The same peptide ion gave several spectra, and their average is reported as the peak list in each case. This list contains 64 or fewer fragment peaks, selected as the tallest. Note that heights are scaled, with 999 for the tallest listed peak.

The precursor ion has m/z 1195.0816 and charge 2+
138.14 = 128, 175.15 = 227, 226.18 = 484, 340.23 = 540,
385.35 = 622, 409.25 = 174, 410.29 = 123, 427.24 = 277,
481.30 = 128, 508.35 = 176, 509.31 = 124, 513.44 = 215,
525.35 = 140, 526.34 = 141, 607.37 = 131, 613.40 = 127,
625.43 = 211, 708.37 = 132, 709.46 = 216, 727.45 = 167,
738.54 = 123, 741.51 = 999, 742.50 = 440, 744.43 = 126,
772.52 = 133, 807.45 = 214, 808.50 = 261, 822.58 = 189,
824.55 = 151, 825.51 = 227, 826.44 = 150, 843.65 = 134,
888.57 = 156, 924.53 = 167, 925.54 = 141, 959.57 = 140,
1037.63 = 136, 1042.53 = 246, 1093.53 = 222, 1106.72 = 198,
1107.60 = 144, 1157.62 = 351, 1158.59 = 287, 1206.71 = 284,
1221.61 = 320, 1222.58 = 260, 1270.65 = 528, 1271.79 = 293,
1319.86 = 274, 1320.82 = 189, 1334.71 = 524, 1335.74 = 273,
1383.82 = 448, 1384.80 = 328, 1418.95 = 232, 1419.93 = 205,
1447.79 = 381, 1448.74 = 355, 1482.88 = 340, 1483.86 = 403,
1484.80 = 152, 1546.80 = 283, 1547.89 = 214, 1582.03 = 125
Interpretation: ETSPQNSVVIIDM(+15.99)AM(+15.99)PMQPLR (high, 98%)
PTMs: oxidation on M13 and oxidation on M15; Monoisotopic mass: 2388.1487 Da; Matched intensity: 45%; Bond coverage: 12 of 20; Order taken from the database: E1-S7, P16-M17, P19-L20
Fragment assignments:
138.14 = 128 none, 175.15 = 227 y1, 226.18 = 484 none, 340.23 = 540 none,
385.35 = 622 y3, 409.25 = 174 none, 410.29 = 123 none, 427.24 = 277 none,
481.30 = 128 none, 508.35 = 176 none, 509.31 = 124 none, 513.44 = 215 y4,
525.35 = 140 b5-18, 526.34 = 141 b5-17, 607.37 = 131 none, 613.40 = 127 none,
625.43 = 211 none, 708.37 = 132 none, 709.46 = 216 none, 727.45 = 167 b7-17,
738.54 = 123 none, 741.51 = 999 y6, 742.50 = 440 y6 M+1, 744.43 = 126 b7,
772.52 = 133 none, 807.45 = 214 none, 808.50 = 261 none, 822.58 = 189 none,
824.55 = 151 none, 825.51 = 227 b8-18, 826.44 = 150 none, 843.65 = 134 none,
888.57 = 156 y7, 924.53 = 167 b9-18, 925.54 = 141 none, 959.57 = 140 y8,
1037.63 = 136 b10-18, 1042.53 = 246 none, 1093.53 = 222 none, 1106.72 = 198 y9,
1107.60 = 144 y9 M+1, 1157.62 = 351 none, 1158.59 = 287 none, 1206.71 = 284 none,
1221.61 = 320 y10, 1222.58 = 260 y10 M+1, 1270.65 = 528 none, 1271.79 = 293 none,
1319.86 = 274 none, 1320.82 = 189 none, 1334.71 = 524 y11, 1335.74 = 273 y11 M+1,
1383.82 = 448 none, 1384.80 = 328 none, 1418.95 = 232 none, 1419.93 = 205 none,
1447.79 = 381 y12, 1448.74 = 355 y12 M+1, 1482.88 = 340 none, 1483.86 = 403 b14-18,
1484.80 = 152 none, 1546.80 = 283 y13, 1547.89 = 214 y13 M+1, 1582.03 = 125 none

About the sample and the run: organism=Zea mays. Acquired with HCD fragmentation. Fragment masses are of low resolution, good to about 0.5 m/z.